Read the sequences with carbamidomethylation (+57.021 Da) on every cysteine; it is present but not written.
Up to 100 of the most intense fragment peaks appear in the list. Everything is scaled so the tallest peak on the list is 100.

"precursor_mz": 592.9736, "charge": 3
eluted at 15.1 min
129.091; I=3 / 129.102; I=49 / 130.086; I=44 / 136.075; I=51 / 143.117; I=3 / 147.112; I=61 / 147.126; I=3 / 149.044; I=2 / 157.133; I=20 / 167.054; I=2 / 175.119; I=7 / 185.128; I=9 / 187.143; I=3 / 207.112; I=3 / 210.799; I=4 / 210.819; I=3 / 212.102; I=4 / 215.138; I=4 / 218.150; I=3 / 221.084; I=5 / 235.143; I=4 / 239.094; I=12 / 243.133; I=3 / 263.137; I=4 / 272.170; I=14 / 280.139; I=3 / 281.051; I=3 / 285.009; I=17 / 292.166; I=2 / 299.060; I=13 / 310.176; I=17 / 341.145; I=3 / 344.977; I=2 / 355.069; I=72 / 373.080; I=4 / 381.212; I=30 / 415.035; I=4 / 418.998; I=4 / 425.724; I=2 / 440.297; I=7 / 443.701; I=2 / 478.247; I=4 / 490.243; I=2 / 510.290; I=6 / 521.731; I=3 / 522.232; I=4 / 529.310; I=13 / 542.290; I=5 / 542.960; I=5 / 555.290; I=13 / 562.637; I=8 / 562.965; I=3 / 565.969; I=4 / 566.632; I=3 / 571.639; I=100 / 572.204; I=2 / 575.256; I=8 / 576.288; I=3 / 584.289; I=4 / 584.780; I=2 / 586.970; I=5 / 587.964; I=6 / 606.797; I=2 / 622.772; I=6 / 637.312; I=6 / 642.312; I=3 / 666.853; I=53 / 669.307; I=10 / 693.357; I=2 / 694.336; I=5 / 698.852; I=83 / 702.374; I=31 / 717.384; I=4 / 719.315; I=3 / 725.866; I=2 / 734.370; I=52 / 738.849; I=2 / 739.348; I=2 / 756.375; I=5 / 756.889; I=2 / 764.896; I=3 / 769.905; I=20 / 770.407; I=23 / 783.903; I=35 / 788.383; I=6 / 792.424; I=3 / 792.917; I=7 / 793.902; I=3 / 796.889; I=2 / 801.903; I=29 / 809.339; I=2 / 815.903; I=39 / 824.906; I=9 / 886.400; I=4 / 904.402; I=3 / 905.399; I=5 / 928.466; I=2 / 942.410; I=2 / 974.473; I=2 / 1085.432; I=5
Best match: AIVRPGGM(ox)ERPTDAYK
Confidence in the match: 65%
Close rivals: AIVRP(ox)GGMERPTDAYK - 30%
Positional isomers that this scan does not fully resolve.
Peaks accounted for for the first candidate:
  571.639 precursor-CH4SO+++
  698.852 b13++
  147.112 y1+
  734.370 b14++
  136.075 Imm-Y
  129.102 y1-H2O+
  130.086 y1-NH3+
  815.903 b15++
  381.212 y3+
  157.133 a2+
  310.176 y2+
  669.307 y12++
  185.128 b2+
  440.297 b4+
  637.312 y12-CH4SO++
  788.383 y14-NH3++
  586.970 precursor-H2O+++
  542.290 b10++
  694.336 y6+
  212.102 internal PGG
  764.896 y14-CH4SO++
  796.889 y14++
  739.348 y13-NH3++ isotope
  292.166 y2-H2O+
  425.724 y7++
  490.243 y8++
  738.849 y13-NH3++

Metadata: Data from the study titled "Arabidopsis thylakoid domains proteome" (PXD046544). Taxonomy: Arabidopsis thaliana. The sample: strain: Col-0; genotype: wild type; material: thylakoid stroma lamellae fraction. Cleaved with trypsin. Setup: Q Exactive, HCD.